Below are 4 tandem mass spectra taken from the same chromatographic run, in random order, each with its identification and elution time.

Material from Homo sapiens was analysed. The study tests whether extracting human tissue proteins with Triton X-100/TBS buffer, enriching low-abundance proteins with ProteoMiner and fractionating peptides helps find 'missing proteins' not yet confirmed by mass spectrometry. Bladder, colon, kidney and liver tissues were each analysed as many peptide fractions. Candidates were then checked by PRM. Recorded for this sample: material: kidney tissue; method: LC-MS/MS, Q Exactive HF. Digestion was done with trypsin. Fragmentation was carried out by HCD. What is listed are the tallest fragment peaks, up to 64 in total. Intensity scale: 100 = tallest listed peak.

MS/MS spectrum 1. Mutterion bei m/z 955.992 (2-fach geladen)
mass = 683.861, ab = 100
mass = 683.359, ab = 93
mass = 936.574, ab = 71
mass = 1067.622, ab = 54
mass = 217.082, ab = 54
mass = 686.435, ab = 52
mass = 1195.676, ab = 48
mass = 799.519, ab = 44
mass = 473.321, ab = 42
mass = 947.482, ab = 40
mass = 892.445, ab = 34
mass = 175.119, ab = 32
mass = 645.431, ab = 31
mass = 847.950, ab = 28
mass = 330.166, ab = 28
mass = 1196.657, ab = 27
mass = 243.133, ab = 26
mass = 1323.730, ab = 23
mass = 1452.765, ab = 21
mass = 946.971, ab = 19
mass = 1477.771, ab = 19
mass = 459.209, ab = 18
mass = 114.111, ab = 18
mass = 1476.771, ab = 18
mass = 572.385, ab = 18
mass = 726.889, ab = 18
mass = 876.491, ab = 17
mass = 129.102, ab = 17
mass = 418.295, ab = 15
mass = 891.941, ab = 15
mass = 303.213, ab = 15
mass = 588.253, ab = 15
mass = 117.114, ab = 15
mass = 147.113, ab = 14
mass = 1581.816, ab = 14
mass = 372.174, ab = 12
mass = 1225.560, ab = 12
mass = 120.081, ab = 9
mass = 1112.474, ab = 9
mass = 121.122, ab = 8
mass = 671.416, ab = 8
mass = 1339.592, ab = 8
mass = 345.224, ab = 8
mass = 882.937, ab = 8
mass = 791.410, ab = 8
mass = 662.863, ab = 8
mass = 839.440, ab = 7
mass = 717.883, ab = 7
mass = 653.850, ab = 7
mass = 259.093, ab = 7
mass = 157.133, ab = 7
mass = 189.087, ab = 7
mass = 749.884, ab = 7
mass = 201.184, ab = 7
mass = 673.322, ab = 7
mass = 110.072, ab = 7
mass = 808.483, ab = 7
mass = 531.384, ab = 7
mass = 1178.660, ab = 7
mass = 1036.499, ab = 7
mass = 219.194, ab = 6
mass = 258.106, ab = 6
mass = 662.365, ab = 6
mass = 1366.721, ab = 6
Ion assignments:
m/z 110.072: imm. H
m/z 129.102: y1-H2O
m/z 147.113: y1
m/z 189.087: a2
m/z 217.082: b2
m/z 243.133: EL internal
m/z 258.106: EQ internal
m/z 259.093: EE internal
m/z 303.213: y2
m/z 330.166: b3
m/z 372.174: ELE internal
m/z 459.209: b4
m/z 473.321: y4
m/z 572.385: y5
m/z 588.253: b5
m/z 653.850: y11-NH3++
m/z 662.365: y11++
m/z 662.863: y11++ M+1
m/z 686.435: y6
m/z 717.883: y12-H2O++
m/z 726.889: y12++
m/z 791.410: y13++
m/z 799.519: y7
m/z 839.440: y14-NH3++
m/z 847.950: y14++
m/z 882.937: b15++
m/z 936.574: y8
m/z 946.971: precursor-H2O++
m/z 947.482: precursor-NH3++
m/z 1067.622: y9
m/z 1112.474: b9
m/z 1178.660: y10-NH3
m/z 1195.676: y10
m/z 1225.560: b10
m/z 1323.730: y11
m/z 1339.592: b11
m/z 1452.765: y12
m/z 1581.816: y13
Rank 1: SELEEQQMHLNVGLRK
Confidence: 0.99
Elution time: 46.4 minutes

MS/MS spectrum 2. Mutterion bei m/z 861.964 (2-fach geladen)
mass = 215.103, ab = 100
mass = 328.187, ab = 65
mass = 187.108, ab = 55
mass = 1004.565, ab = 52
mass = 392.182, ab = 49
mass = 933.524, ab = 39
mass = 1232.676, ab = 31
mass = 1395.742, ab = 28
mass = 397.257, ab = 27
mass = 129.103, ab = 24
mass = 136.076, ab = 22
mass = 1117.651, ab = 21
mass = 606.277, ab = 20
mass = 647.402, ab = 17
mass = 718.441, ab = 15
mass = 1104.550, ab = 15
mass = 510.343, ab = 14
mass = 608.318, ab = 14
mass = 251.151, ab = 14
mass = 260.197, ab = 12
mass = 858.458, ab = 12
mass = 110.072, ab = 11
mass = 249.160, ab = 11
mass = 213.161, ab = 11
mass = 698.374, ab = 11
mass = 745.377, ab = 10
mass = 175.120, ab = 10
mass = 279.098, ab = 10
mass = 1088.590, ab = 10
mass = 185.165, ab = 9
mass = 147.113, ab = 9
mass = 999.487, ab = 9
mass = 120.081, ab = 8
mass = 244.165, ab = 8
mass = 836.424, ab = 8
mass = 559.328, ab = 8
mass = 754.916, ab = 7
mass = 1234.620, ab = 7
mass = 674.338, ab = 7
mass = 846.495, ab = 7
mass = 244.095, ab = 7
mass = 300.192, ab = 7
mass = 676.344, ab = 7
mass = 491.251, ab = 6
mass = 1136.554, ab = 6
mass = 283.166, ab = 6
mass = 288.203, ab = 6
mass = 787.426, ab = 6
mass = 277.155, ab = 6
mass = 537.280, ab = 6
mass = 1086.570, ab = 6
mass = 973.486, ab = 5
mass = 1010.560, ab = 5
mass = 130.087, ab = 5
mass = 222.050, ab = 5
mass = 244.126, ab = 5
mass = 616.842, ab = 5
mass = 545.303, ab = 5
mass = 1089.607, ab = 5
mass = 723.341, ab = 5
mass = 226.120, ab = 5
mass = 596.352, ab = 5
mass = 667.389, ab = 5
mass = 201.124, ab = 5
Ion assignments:
m/z 110.072: imm. H
m/z 129.103: y1-H2O
m/z 130.087: y1-NH3
m/z 136.076: imm. Y
m/z 147.113: y1
m/z 185.165: VI-CO internal
m/z 187.108: a2
m/z 213.161: VI internal
m/z 215.103: b2
m/z 249.160: IY-CO internal
m/z 251.151: HL internal
m/z 260.197: y2
m/z 277.155: IY internal
m/z 279.098: YD internal
m/z 300.192: a3
m/z 328.187: b3
m/z 392.182: IYD internal
m/z 397.257: y3
m/z 491.251: b4
m/z 510.343: y4
m/z 559.328: y10++
m/z 606.277: b5
m/z 616.842: y11++
m/z 647.402: y5
m/z 698.374: y12++
m/z 718.441: y6
m/z 754.916: y13++
m/z 846.495: y7
m/z 933.524: y8
m/z 1004.565: y9
m/z 1117.651: y10
m/z 1232.676: y11
m/z 1395.742: y12
Rank 1: DVIYDIASQAHLHLK
Confidence: 0.99
Elution time: 76.0 minutes

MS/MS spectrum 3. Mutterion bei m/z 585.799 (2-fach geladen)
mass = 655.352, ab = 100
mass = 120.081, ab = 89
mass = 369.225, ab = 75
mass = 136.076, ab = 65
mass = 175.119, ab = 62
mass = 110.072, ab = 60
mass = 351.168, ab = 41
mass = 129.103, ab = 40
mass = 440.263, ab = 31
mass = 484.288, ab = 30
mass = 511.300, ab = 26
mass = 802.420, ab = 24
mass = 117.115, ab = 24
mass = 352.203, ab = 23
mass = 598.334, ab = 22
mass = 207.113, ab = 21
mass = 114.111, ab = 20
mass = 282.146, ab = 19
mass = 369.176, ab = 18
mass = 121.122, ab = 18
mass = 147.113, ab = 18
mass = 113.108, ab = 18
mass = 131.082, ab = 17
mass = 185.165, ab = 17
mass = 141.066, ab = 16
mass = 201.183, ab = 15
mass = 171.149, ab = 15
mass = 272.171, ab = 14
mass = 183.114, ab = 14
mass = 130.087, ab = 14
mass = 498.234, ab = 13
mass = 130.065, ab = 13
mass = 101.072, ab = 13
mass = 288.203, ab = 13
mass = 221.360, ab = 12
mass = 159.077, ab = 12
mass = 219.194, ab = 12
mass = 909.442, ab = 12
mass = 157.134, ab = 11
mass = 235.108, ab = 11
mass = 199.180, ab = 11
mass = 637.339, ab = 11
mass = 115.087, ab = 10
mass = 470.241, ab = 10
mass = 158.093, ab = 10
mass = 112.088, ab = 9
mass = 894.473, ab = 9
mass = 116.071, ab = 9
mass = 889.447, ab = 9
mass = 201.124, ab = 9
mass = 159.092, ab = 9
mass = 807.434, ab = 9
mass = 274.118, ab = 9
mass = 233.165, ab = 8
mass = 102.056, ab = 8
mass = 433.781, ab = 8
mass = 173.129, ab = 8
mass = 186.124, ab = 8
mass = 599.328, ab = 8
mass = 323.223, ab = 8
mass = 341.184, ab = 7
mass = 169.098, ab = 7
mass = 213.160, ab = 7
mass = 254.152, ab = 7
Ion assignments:
m/z 101.072: imm. Q
m/z 112.088: imm. R-NH3
m/z 120.081: imm. F
m/z 131.082: AS-CO internal
m/z 141.066: AS-H2O internal
m/z 158.093: y1-NH3
m/z 159.077: AS internal
m/z 169.098: AP internal
m/z 175.119: y1
m/z 183.114: a2
m/z 207.113: SF-CO internal
m/z 235.108: SF internal
m/z 254.152: a3
m/z 272.171: y2
m/z 282.146: b3
m/z 341.184: a4
m/z 351.168: b4-H2O
m/z 352.203: y3-NH3
m/z 369.176: b4
m/z 369.225: y3
m/z 440.263: y4
m/z 498.234: b5-H2O
m/z 511.300: y5
m/z 598.334: y6
m/z 637.339: y7-H2O
m/z 655.352: y7
m/z 802.420: y8
m/z 889.447: y9
Rank 1: [-17.0265]-QVASFGSAAPPR
Confidence: 0.99
Elution time: 48.2 minutes

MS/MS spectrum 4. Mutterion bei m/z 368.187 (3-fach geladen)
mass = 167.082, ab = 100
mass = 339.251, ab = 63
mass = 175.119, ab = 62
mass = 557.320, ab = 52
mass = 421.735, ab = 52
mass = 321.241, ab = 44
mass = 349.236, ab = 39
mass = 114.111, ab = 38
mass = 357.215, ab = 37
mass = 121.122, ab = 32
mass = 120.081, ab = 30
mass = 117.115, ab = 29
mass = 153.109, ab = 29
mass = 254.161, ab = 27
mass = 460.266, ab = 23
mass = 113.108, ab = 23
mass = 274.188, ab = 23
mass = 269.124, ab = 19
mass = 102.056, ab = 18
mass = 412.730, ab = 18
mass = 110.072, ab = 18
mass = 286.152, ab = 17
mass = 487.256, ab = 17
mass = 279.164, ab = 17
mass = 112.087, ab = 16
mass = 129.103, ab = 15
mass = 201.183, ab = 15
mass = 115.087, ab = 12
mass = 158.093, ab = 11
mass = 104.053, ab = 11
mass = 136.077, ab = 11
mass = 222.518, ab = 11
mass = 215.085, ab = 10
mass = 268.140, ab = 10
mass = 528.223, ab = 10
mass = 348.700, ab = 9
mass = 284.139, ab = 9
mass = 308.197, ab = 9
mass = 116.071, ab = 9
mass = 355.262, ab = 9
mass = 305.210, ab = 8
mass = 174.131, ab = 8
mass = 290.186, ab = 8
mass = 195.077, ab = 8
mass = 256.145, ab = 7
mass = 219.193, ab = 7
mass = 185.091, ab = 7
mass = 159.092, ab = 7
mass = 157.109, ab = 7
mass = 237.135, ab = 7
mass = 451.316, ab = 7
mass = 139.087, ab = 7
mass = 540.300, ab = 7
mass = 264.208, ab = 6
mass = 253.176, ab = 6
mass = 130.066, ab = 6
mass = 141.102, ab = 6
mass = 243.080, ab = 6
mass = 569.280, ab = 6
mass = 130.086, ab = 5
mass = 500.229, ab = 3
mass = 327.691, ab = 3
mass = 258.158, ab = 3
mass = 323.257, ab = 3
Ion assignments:
m/z 102.056: a1
m/z 104.053: imm. M
m/z 112.087: imm. R-NH3
m/z 157.109: y1-H2O
m/z 158.093: y1-NH3
m/z 159.092: imm. W
m/z 175.119: y1
m/z 243.080: b2-H2O
m/z 274.188: y2
m/z 279.164: y4++
m/z 348.700: y5-NH3++
m/z 357.215: y5++
m/z 412.730: y6-H2O++
m/z 421.735: y6++
m/z 460.266: y3
m/z 487.256: y7++
m/z 528.223: b4-H2O
m/z 557.320: y4
m/z 569.280: ERPW internal
Rank 1: EMERPWVR
Confidence: 0.99
Elution time: 37.9 minutes